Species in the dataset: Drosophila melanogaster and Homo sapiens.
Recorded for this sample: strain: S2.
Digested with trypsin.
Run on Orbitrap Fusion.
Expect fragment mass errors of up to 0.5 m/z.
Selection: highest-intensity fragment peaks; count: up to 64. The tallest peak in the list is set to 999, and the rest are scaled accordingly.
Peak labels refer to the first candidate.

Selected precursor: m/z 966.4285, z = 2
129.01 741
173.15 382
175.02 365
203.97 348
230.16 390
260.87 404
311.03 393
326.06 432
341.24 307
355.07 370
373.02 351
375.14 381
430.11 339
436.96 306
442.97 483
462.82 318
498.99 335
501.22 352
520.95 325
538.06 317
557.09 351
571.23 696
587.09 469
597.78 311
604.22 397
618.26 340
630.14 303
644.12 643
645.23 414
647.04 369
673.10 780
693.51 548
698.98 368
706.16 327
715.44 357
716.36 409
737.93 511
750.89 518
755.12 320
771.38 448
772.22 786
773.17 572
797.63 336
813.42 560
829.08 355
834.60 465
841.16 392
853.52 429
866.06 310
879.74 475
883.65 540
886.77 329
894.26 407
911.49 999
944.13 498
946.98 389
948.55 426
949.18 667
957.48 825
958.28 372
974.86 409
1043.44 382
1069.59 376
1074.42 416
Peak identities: y(1) 175.02 | y(3) 375.14 | y(5) 587.09 | y(6) 644.12 | y(10)++ 630.14 | y(12)++ 716.36 | b(3) 373.02 | b(4) 501.22 | b(6) 673.10 | b(7)-H2O 841.16 | p-H2O++ 957.48
Peptide matches:
#1 EQDQATWYHEGPDSLR - firm
Molecular formula: C83H118N24O30 | Precursor error: -1.1 ppm | Bond coverage: 7 of 15 | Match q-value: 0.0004 | Species: Drosophila melanogaster | Residues the ladder does not order: E1-D3, A5-T6, W7-E10, P12-D13, S14-L15